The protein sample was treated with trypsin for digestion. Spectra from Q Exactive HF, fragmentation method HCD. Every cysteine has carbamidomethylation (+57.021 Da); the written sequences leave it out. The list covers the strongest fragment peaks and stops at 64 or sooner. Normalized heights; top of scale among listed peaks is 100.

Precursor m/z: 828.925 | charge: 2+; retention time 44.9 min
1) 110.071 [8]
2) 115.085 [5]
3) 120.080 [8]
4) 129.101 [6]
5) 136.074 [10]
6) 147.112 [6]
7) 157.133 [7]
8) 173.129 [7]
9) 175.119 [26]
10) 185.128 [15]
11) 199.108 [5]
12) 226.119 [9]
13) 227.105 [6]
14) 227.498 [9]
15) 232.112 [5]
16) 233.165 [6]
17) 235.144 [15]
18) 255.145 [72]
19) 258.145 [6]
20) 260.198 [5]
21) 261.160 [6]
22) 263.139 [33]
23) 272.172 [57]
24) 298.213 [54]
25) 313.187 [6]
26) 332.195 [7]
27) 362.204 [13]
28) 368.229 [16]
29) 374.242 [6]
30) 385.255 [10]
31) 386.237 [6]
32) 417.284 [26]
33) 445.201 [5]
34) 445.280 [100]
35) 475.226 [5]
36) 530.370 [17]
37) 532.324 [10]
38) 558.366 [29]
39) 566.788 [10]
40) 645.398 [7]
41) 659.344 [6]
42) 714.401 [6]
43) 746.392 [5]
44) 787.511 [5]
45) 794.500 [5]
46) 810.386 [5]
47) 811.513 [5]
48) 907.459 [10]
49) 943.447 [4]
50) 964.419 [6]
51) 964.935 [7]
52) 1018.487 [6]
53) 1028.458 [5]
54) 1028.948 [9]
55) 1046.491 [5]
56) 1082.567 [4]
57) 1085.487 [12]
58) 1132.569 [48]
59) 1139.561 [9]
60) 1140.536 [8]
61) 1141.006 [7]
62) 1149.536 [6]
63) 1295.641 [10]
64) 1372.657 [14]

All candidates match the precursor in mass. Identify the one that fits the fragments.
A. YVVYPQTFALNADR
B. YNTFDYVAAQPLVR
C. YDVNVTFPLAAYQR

A
Counting the matched b and y ions gives 9 for A, 1 for B and 1 for C.

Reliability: 0.99
Fragment ions:
120.080 → imm(F)
136.074 → imm(Y)
175.119 → y1+
235.144 → a2+
263.139 → b2+
332.195 → FAL internal
362.204 → b3+
475.226 → y4+
566.788 → y10++
659.344 → y6+
907.459 → y8+
1018.487 → y9-NH3+
1132.569 → y10+
1295.641 → y11+